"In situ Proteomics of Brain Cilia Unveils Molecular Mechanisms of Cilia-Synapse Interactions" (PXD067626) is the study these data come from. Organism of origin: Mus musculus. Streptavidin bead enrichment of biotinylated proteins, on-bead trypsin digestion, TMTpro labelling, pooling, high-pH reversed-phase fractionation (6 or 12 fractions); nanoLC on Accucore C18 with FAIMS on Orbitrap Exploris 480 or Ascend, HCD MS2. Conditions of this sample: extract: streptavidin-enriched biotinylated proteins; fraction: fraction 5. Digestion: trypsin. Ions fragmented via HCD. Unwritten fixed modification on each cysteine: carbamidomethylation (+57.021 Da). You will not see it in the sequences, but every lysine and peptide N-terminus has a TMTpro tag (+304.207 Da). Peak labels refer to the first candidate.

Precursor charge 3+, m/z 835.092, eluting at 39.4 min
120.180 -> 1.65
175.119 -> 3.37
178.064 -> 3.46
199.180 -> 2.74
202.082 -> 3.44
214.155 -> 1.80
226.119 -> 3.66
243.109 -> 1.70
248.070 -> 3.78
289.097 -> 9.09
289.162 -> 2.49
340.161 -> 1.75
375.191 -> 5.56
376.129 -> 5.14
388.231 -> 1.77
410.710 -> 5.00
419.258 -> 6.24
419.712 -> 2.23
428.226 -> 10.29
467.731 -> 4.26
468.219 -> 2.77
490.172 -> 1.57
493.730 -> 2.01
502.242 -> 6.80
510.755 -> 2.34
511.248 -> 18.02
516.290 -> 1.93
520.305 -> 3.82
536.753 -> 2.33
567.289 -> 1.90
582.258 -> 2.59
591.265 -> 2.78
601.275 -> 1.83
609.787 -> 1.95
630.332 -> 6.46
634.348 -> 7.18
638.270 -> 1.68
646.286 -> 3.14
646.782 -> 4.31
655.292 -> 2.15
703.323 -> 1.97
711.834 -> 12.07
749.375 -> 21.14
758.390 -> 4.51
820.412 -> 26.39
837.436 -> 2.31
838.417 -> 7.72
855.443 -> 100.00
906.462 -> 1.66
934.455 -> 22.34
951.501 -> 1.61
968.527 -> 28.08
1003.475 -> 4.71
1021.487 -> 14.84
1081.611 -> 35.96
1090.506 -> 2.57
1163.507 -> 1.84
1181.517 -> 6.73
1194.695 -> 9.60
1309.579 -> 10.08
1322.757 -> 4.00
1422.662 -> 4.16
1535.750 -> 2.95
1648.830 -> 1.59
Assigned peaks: {"175.12": "y1", "289.16": "y2", "388.23": "y3", "516.29": "y4", "630.33": "y5", "758.39": "y6", "855.44": "y7", "428.23": "y7(2+)", "968.53": "y8", "1081.61": "y9", "1194.70": "y10", "1322.76": "y11", "419.26": "b1", "520.31": "b2", "634.35": "b3", "749.38": "b4", "820.41": "b5", "934.46": "b6", "1021.49": "b7", "1181.52": "b8", "1309.58": "b9", "1422.66": "b10", "1535.75": "b11", "1648.83": "b12", "838.42": "y7-NH3", "419.71": "y7-NH3(2+)", "951.50": "y8-NH3", "1003.48": "b7-H2O", "1163.51": "b8-H2O", "906.46": "a6", "202.08": "int NS", "226.12": "int PQ", "243.11": "int QN", "248.07": "int SC", "289.10": "int CQ", "340.16": "int PQN", "376.13": "int SCQ", "468.22": "int PQNQ", "490.17": "int NSCQ", "567.29": "int PQNQV"}
Call: NTNDANSCQIIIPQNQVNR [almost certain]
Calculated mass: 2502.2570 Da
Bond coverage: 18 of 18